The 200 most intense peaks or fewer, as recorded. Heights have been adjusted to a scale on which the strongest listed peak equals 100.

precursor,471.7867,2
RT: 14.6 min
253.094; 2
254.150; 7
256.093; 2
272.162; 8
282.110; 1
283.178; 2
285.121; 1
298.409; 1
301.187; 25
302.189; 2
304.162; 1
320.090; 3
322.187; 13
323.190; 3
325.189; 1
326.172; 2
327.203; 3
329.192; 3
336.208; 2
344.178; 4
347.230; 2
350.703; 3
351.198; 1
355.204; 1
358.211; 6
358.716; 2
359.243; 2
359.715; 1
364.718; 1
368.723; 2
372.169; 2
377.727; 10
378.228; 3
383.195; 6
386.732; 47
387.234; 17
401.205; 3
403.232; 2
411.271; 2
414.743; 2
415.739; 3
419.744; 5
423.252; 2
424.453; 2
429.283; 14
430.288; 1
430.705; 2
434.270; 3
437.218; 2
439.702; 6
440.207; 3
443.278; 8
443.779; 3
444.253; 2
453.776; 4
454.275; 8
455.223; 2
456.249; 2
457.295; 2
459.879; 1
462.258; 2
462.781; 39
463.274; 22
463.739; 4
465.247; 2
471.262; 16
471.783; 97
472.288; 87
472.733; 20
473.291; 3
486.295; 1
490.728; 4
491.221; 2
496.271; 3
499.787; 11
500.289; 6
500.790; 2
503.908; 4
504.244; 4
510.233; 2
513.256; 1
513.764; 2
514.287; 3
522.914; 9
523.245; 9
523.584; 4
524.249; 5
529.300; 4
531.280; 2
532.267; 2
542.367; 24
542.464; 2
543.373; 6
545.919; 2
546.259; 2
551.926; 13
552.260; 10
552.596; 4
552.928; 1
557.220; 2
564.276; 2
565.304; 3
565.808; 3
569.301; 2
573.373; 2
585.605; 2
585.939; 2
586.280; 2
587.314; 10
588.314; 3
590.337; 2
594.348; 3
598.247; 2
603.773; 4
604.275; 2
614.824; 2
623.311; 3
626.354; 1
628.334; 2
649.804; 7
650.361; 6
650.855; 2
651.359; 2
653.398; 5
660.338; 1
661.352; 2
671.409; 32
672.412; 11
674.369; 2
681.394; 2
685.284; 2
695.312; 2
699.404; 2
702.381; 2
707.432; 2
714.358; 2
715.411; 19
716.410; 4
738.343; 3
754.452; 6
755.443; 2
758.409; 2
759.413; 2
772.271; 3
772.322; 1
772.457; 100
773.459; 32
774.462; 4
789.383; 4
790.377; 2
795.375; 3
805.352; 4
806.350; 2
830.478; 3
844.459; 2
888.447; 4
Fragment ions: y7 at 772.46, p^2 at 471.78, p^2 iso1 at 472.29, y7^2 at 386.73, p-18^2 at 462.78, y7 iso1 at 773.46, y6 at 671.41, y3 at 301.19, y5 at 542.37, p-17^2 at 463.27, y7^2 iso1 at 387.23, y4 at 429.28, y6 iso1 at 672.41, y7-18^2 at 377.73, b3 at 272.16, y8^2 at 443.28, b3-18 at 254.15, y5 iso1 at 543.37, b4-18 at 383.20, y7-18 at 754.45, y6-18 at 653.40, y7 iso2 at 774.46, y8-18^2 at 434.27, b4 at 401.21, b5 at 514.29, y8^2 iso1 at 443.78, y6-18^2 at 327.20, y7-18^2 iso1 at 378.23, y3 iso1 at 302.19, y6^2 at 336.21, b7 at 699.40, y4-18 at 411.27, b7-18 at 681.39, y3-18 at 283.18, y4 iso1 at 430.29, a5 at 486.30
Call: GLTELKGPK
Confidence: 99%
PTMs: none
Formula: C42H75N11O13
Calculated mass: 941.5546 Da
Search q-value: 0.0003
Peptide ends: one end was not made by the enzyme
Stretches of unproven order: P8-K9

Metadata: Species: Myxococcus xanthus DK 1622. Digestion was done with trypsin. Fragmentation by HCD; spectra measured on Orbitrap Exploris 480.